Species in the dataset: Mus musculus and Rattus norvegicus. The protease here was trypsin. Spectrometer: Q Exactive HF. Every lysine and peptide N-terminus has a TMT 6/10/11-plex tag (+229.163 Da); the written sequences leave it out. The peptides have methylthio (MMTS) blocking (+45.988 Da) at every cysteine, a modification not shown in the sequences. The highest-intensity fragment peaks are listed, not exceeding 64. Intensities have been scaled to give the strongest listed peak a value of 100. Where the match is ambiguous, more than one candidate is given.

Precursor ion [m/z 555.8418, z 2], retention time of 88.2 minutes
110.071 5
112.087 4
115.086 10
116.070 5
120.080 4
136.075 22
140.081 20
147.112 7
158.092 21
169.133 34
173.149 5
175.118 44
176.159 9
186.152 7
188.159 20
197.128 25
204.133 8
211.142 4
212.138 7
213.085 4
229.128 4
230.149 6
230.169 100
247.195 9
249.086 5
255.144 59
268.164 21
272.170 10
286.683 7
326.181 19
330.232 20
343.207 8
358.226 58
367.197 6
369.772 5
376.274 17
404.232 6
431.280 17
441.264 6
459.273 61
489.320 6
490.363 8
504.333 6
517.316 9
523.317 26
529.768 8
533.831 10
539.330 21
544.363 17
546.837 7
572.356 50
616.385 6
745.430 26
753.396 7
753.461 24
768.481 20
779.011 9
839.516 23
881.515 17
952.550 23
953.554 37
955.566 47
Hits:
  QTLPVAPR	0.99
Modified residues: only the fixed ones
Elemental formula: C47[13C]4H88N13[15N]O13
Precursor mass error: -6.2 ppm
Bonds covered: 6 of 7
Measured neutral mass: 1109.669 Da
Peak labels:
230.169: intact tag
459.273: b2
255.144: y2-NH3
358.226: b1
572.356: b3
175.118: y1
169.133: internal PV-CO
197.128: internal PV
753.461: y7
839.516: b6
539.330: y5
158.092: y1-NH3
268.164: internal PVA
330.232: a1
768.481: b5
326.181: y3-NH3
431.280: a2
544.363: a3
272.170: y2
343.207: y3
546.837: p-H2O++
441.264: b2-H2O
211.142: internal LP
112.087: immonium R-NH3